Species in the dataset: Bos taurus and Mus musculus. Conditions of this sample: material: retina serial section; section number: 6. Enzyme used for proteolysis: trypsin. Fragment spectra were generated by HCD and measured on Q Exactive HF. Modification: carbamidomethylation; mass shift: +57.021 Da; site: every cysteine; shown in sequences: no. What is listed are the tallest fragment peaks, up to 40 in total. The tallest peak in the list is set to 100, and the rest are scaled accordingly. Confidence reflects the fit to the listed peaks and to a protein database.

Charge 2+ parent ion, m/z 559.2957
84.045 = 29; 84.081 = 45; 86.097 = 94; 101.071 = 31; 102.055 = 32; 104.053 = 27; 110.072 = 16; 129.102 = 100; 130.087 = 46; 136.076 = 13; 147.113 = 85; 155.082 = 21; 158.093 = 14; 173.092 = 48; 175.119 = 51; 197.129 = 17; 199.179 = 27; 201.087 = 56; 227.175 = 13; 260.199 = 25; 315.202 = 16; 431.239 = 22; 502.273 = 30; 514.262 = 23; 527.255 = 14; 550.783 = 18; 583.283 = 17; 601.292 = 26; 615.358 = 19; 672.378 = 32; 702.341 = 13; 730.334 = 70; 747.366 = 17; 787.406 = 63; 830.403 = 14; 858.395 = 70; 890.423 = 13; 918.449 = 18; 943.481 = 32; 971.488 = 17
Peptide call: RDELSEQLK [almost certain]
PTMs: none | Chemical formula: C46H80N14O18 | Calculated monoisotopic mass: 1116.5775 Da | Explained intensity: 59% | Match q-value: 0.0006 | From protein: Potassium voltage-gated channel subfamily V member 2 (Kcnv2, Q8CFS6) | Residues: 215-223 | Protein's organism: Mus musculus
Peak annotations:
84.045  Imm-E-18
84.081  Imm-K-17
86.097  Imm-L/I
101.071  Imm-Q
102.055  Imm-E
129.102  y1-18
130.087  y1-17
147.113  y1
260.199  y2
514.262  b4
550.783  prec-17^2
583.283  b5-18
601.292  b5
702.341  a6
730.334  b6
830.403  a7
858.395  b7
943.481  y8-18
971.488  b8